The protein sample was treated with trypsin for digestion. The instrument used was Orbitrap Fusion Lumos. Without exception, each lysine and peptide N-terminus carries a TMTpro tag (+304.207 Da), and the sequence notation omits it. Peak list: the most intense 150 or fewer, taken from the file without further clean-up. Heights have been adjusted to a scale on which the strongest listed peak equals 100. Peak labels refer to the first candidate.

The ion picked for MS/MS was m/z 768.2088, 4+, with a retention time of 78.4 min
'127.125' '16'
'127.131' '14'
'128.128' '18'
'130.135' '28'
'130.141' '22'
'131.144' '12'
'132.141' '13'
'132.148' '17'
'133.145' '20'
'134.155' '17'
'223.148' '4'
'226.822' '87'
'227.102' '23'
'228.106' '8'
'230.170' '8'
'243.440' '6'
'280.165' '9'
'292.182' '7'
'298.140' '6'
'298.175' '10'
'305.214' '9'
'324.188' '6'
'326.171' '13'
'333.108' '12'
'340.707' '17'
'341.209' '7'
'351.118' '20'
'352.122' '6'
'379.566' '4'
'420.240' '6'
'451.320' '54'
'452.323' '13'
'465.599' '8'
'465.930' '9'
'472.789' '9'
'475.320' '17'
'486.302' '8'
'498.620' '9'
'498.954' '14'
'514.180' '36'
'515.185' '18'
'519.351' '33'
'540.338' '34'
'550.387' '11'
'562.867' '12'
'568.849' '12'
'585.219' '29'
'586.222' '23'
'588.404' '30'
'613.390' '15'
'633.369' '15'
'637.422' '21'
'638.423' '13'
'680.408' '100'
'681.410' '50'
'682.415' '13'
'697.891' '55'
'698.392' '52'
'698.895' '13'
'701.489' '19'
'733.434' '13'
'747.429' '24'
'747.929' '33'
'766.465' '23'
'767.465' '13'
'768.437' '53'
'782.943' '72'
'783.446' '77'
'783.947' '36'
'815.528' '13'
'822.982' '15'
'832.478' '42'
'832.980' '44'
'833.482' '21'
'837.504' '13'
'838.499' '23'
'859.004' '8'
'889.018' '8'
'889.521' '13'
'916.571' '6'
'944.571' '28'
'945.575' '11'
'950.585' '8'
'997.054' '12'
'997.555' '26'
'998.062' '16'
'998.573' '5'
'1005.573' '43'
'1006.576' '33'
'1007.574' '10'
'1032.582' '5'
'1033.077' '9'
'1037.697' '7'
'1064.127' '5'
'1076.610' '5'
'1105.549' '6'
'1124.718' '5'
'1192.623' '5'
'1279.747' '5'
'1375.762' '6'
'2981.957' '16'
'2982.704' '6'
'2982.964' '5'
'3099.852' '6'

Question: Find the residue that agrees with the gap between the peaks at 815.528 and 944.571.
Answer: For a gap of 129.043, the match is glutamate (E), with residue mass 129.043.

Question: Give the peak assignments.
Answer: 451.320 y1+ +K, 1037.697 y4+ +PGK, 519.351 y4++, 1124.718 y5+ +S, 562.867 y5++, 613.390 y6++ +T, 822.982 y9++ +YQQ, 475.320 b2+ +GI, 588.404 b3+ +I, 701.489 b4+ +L, 815.528 b5+ +N, 944.571 b6+ +E, 305.214 whole tag, 127.125 reporter ion, 127.131 reporter ion, 128.128 reporter ion, 130.135 reporter ion, 130.141 reporter ion, 131.144 reporter ion, 132.141 reporter ion, 132.148 reporter ion, 133.145 reporter ion, 134.155 reporter ion, 452.323 y1+ iso1, 945.575 b6+ iso1

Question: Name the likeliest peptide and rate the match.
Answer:
- GIILNEPSLIAYQQTSPGKK	99%

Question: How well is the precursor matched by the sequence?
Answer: Against the calculated m/z of 768.2087, the error is +0.2 ppm.